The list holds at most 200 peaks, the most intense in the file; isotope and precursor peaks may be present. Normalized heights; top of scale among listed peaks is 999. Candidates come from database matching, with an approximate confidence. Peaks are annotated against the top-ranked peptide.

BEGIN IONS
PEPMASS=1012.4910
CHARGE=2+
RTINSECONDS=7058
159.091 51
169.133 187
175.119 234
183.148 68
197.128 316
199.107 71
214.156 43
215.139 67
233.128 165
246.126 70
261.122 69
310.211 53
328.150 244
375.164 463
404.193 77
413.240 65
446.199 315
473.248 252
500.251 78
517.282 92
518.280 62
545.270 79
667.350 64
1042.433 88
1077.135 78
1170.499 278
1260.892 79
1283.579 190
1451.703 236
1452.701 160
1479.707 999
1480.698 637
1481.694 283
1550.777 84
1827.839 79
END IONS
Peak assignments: 1479.707 = y13, 1480.698 = y13 isotope, 375.164 = PYN internal, 197.128 = b2, 1481.694 = y13 2nd isotope, 1170.499 = y10, 175.119 = y1, 1283.579 = y11, 169.133 = a2, 233.128 = PY-28 internal, 1042.433 = y9, 545.270 = b5, 1827.839 = y16, 404.193 = y4, 261.122 = PY internal, 310.211 = PVI internal, 159.091 = Imm-W
Interpretation: VPYNAPVIQFSSWMGGDR
Reliability: 90%
Molecular formula: C92H134N24O26S
Error: +2.6 ppm
Backbone bonds with an ion: 7 of 17

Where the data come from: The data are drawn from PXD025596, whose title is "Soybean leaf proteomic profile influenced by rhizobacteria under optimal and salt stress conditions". The sample was prepared from Glycine max. Conditions of this sample: material: leaf; setting: growth chamber, vermiculite; time: 28 days after planting. Digestion protease: trypsin. Data acquired on Q Exactive HF.